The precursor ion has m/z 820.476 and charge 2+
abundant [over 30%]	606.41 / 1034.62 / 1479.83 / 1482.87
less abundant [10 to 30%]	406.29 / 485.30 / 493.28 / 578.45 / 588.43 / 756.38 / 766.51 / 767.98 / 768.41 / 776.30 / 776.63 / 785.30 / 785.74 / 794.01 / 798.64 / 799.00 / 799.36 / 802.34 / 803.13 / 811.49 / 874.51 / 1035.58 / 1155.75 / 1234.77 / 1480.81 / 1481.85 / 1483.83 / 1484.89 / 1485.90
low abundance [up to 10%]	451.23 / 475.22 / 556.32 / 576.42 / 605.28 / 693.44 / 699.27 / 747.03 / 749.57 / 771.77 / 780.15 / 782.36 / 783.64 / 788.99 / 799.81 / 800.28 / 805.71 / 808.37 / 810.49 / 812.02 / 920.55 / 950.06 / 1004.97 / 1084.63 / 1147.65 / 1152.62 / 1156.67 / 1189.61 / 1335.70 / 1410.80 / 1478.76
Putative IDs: {"[TMTpro]-TSLPGNPLAPAAAR": "fairly confident"}
Molecular formula: C66[13C]7H123N19[15N]2O21 | Share of listed intensity explained: 43% | Backbone bonds with an ion: 6 of 13 | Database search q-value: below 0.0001 | Protein: Serine phosphatase RsbU, regulator of sigma subunit (KY5_2674c, A0A291Q7V0) | Protein positions: 30-43 | Measured neutral mass: 1638.937 Da
Assigned peaks: 406.29 is b1; 475.22 is b2-H2O; 485.30 is y5; 493.28 is b2; 556.32 is y6; 578.45 is a3; 588.43 is b3-H2O; 606.41 is b3; 749.57 is y8-NH3; 766.51 is y8; 811.49 is precursor-H2O(2+); 874.51 is b6; 920.55 is y10-NH3; 1034.62 is y11; 1035.58 is y11 13C; 1084.63 is b8; 1147.65 is y12; 1155.75 is b9; 1156.67 is b9 13C; 1234.77 is y13

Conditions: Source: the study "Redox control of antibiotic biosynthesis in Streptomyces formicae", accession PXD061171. The sample under study is from Streptomyces formicae. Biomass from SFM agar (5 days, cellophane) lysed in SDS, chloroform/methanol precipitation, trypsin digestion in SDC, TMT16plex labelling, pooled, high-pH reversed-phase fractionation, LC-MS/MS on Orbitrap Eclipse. Sample details: material: whole-cell biomass; medium: SFM agar; time: 5 days growth. Proteins were proteolysed with trypsin. Acquisition details: instrument Orbitrap Eclipse, fragmentation CID. MS2 resolution: low (0.5 m/z tolerance).